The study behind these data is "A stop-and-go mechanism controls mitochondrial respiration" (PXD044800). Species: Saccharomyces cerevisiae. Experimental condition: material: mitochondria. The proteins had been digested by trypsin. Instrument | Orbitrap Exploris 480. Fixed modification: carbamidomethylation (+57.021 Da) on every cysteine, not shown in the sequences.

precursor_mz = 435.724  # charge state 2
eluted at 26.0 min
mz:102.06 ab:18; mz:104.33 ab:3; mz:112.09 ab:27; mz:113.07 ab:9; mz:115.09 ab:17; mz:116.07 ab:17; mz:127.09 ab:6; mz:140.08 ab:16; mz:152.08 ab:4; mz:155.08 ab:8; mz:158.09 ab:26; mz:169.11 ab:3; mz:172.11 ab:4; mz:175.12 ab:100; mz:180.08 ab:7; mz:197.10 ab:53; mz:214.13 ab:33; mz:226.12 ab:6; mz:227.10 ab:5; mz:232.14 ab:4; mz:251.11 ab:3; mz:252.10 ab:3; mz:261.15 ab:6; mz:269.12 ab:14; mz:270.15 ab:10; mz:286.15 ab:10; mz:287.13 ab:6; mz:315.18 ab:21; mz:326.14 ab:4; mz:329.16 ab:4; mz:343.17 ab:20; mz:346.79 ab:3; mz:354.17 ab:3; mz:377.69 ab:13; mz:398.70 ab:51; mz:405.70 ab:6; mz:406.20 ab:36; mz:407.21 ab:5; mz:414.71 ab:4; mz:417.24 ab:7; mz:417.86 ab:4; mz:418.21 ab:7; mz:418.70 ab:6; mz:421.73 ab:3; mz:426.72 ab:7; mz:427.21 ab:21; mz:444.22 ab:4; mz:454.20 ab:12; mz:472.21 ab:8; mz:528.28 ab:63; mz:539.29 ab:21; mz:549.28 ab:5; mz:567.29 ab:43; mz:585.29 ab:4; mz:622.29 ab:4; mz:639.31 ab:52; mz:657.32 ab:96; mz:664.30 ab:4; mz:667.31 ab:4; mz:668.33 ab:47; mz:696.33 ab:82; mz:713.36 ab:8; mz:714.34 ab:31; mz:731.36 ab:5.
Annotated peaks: 175.12 = y1 +R, 286.15 = y2 +E[Dehydrated], 343.17 = y3 +G, 714.34 = y6 +HHP, 528.28 = b4, 585.29 = b5 +G, 696.33 = b6 +E[Dehydrated], 158.09 = y1-17, 269.12 = y2-17, 326.14 = y3-17, 567.29 = b5-18, 668.33 = a6, 426.72 = parent-18(2+), 427.21 = parent-17(2+), 112.09 = immonium R-17
Ranked matches:
- RHHPGE[Dehydrated]R | 80%
Observed mass: 869.433 Da